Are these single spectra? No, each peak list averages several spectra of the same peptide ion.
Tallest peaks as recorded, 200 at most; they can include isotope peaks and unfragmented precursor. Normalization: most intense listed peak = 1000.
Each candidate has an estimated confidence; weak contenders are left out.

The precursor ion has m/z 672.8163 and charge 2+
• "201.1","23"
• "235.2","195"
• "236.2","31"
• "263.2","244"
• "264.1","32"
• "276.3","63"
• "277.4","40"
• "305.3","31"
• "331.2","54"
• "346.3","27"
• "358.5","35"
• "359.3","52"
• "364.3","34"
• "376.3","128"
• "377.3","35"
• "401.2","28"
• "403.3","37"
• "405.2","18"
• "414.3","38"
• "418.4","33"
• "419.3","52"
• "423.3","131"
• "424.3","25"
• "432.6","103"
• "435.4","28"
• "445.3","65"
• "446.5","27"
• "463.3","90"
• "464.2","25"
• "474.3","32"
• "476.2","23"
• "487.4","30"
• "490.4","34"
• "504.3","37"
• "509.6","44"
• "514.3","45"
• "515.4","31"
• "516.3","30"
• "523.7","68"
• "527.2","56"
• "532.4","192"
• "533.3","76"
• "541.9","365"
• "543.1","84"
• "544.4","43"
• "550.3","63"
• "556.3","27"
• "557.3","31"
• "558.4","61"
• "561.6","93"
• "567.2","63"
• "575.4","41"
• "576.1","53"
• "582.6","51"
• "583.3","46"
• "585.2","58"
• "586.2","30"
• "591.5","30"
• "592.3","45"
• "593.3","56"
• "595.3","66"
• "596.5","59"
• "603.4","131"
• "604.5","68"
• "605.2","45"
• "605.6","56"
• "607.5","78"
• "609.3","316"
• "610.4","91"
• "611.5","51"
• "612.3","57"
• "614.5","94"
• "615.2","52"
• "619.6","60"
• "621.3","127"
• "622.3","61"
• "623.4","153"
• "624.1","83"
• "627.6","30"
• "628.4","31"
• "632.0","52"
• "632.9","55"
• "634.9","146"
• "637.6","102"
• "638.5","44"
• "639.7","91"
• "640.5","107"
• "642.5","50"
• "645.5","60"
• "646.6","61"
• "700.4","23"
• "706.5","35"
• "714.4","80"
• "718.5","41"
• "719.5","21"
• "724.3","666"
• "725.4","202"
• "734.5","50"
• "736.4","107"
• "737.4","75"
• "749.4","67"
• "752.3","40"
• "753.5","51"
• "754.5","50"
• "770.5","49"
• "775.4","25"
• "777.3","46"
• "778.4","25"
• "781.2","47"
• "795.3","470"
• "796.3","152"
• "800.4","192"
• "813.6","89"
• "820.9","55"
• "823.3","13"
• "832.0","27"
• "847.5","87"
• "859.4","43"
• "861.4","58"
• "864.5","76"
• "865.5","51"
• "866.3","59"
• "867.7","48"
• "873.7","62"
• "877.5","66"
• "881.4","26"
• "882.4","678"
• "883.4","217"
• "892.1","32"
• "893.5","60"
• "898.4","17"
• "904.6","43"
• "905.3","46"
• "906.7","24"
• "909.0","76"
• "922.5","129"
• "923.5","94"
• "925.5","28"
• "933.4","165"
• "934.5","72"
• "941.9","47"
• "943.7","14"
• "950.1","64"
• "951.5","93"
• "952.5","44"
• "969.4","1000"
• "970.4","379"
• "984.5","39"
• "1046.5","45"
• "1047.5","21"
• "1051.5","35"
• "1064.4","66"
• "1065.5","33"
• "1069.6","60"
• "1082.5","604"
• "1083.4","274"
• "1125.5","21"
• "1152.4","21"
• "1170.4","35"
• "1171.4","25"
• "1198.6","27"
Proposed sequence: VYLSSADWM(ox)TR
Match confidence: confident, 99%
Monoisotopic mass: 1343.6180 Da
Taxon: Escherichia coli
Stretches of unproven order: M9-R11
Identified fragments:
a2 235.2
b2 263.2
b3 376.3
b3 13C 377.3
y3-H2O 405.2
y3 423.3
y3 13C 424.3
b4-H2O 445.3
b4 463.3
b4 13C 464.2
y9++ 541.9
b5 550.3
y4-NH3 592.3
b6-H2O 603.4
b6-H2O 13C 604.5
y4 609.3
y4 13C 610.4
b6 621.3
b6 13C 622.3
y10++ 623.4
y5 724.3
y5 13C 725.4
b7 736.4
y6 795.3
y6 13C 796.3
y7 882.4
y7 13C 883.4
b8 922.5
b8 13C 923.5
y8-H2O 951.5
y8 969.4
y8 13C 970.4
b9-H2O 1051.5
y9 1082.5
y9 13C 1083.4

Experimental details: Organism: Escherichia coli. Precursors were fragmented using CID. Low-resolution MS/MS; allow 0.5 m/z on fragment masses.